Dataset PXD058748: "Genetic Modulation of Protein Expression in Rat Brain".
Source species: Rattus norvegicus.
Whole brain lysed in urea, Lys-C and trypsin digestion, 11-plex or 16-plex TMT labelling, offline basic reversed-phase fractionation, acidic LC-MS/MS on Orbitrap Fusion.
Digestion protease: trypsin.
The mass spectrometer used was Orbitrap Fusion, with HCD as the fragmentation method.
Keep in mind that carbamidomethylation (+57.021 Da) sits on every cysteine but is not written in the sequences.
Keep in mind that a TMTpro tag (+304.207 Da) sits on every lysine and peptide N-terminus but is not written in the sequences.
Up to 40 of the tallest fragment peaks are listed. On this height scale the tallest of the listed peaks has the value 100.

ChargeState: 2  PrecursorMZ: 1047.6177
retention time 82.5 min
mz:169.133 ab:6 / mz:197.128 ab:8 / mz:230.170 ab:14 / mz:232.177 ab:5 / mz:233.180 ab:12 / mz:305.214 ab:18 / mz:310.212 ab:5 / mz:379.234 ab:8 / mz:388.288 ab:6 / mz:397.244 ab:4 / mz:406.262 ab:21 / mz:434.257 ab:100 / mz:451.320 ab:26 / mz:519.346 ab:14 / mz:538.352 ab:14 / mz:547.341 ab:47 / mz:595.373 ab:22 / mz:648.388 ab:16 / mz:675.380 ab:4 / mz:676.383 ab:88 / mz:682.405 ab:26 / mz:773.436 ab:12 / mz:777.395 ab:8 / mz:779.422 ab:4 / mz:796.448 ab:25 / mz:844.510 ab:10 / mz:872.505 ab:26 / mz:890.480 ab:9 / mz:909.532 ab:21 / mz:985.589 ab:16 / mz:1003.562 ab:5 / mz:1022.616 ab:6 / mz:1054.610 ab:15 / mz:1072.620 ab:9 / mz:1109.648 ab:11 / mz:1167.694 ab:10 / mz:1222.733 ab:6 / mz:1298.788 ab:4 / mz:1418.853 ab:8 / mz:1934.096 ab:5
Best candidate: EIEPVLSILNSGSK
Conf.: almost certain
Modified residues: only the fixed ones
Chemical formula: C81[13C]14H162N18[15N]4O29
Calculated mass: 2093.2229 Da
Bonds covered: 13 of 13
Organism: Rattus norvegicus
Observed mass: 2093.221 Da
Order not fixed by the main ion series: none
Assigned peaks:
434.257	b1
676.383	b3
547.341	b2
872.505	b5
682.405	y4
451.320	y1
796.448	y5
595.373	y3
406.262	a1
909.532	y6
305.214	tag ion
985.589	b6
648.388	a3
1054.610	b7-H2O
538.352	y2
519.346	a2
773.436	b4
1109.648	y8
844.510	a5
1167.694	b8-H2O
1072.620	b7
197.128	int. PV
1418.853	y11
1022.616	y7
169.133	int. PV-CO
1222.733	y9
310.212	int. PVL
779.422	y5-NH3
1298.788	b9
397.244	int. PVLS